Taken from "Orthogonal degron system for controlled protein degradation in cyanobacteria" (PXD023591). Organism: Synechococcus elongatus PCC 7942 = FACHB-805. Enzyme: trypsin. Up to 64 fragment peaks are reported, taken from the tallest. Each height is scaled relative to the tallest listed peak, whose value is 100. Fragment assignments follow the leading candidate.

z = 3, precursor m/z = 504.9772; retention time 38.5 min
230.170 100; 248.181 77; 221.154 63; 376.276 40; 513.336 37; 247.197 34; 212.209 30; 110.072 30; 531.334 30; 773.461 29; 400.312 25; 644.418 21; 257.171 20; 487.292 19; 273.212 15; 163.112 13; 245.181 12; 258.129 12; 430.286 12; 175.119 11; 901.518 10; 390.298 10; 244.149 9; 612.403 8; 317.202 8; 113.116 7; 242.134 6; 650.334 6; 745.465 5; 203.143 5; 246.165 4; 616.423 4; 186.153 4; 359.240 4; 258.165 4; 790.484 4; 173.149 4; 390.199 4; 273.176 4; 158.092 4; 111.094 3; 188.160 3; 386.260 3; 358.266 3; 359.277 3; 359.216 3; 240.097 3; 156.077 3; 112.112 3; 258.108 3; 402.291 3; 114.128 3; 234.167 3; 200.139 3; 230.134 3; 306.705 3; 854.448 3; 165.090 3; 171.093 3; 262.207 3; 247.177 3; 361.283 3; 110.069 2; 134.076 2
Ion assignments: imm H 110.072 | intact tag 230.170 | y2^2 257.171 | y3^2 306.705 | b1 317.202 | y1-H2O 358.266 | y1 376.276 | a2 402.291 | b2 430.286 | y2 513.336 | b3 531.334 | y3 612.403 | a4 616.423 | b4 644.418 | a5 745.465 | b5 773.461 | b6 901.518
Best hit: [+229.1629]-SITLEQVHK[+229.1629] - 0.99
Backbone bonds with an ion: 8 of 8
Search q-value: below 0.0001
Observed mass: 1511.910 Da
Order taken from the database: none